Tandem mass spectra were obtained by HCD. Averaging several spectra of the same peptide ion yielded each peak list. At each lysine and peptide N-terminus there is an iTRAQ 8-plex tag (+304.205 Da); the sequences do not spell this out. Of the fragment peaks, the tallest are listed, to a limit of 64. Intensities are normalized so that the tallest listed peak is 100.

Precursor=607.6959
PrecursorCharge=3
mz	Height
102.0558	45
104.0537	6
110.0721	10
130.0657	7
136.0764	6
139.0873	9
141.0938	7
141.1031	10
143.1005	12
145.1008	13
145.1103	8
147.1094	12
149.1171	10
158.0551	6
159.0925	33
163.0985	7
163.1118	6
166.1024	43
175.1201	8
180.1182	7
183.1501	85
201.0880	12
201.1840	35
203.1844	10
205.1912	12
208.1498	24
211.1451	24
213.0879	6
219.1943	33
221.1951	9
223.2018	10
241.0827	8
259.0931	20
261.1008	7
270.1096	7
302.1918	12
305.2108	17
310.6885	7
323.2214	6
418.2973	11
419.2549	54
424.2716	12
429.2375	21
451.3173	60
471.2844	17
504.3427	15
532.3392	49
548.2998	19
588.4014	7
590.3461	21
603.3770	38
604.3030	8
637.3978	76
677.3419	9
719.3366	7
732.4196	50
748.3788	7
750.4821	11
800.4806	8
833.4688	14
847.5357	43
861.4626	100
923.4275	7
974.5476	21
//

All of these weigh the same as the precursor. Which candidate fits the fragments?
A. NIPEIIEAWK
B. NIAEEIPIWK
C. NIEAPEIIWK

(B)
Matching b and y ions: 4 for A, 11 for B and 6 for C.

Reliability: secure, 99%
Ion assignments:
  861.4626 b5
  183.1501 internal IP-CO
  637.3978 y2
  451.3173 y1
  419.2549 b1
  732.4196 b4
  532.3392 b2
  102.0558 imm(E)
  847.5357 y4
  603.3770 b3
  159.0925 imm(W)
  211.1451 internal IP
  974.5476 b6
  259.0931 internal EE
  305.2108 intact tag
  504.3427 a2
  833.4688 a5
  201.0880 internal AE
  424.2716 y4^2
  750.4821 y3
  241.0827 internal EE-H2O
  310.6885 y2-NH3^2